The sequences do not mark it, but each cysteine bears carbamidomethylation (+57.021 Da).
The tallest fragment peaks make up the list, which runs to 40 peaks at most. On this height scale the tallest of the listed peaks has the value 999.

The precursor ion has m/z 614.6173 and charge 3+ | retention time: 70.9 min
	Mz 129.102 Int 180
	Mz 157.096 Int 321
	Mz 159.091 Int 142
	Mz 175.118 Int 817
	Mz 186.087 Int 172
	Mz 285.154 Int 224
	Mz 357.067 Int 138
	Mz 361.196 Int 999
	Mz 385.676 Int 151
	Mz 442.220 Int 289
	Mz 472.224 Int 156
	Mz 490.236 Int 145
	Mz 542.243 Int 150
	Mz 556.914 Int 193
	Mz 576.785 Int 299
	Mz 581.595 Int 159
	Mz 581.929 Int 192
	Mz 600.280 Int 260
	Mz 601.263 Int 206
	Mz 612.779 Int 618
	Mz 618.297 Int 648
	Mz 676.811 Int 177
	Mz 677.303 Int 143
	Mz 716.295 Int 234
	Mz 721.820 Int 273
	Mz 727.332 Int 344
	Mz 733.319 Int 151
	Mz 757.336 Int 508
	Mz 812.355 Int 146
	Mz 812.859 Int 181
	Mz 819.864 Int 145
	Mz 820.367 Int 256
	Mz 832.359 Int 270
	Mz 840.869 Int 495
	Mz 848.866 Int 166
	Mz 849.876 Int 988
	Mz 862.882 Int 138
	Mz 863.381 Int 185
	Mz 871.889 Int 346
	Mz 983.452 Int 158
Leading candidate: VGQAAIGYIPTDQEWR with a calcium ion in place of two protons (+37.947 Da); the site is not settled, probability 40%
Measured neutral mass: 1840.830 Da
Fragment matches: {"y(1) +R": 175.12, "y(2) +W": 361.20, "y(3) +E": 490.24, "y(4) +Q": 618.30, "y(15)(2+)": 871.89, "y(15)(3+)": 581.60, "b(2) +VG": 157.10, "b(3) +Q": 285.15, "y(3)-18": 472.22, "y(4)-18": 600.28, "y(15)-18(2+)": 862.88, "y(15)-17(2+)": 863.38, "a(2)": 129.10, "internal GQ": 186.09, "immonium W": 159.09, "y(15)(3+)+i": 581.93}

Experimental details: Organism: Nitrospira moscoviensis. Conditions of this sample: run type: fraction series; strain: M-1; genome: NZ_CP011801.1; material: cells; medium: NOB mineral salts medium with nitrite; setting: membrane bioreactor, steady state; extract: soluble protein fraction, high pH reversed-phase fractionated; fraction: high pH fraction 5. Proteolytic enzyme: trypsin. The mass spectrometer was Q Exactive.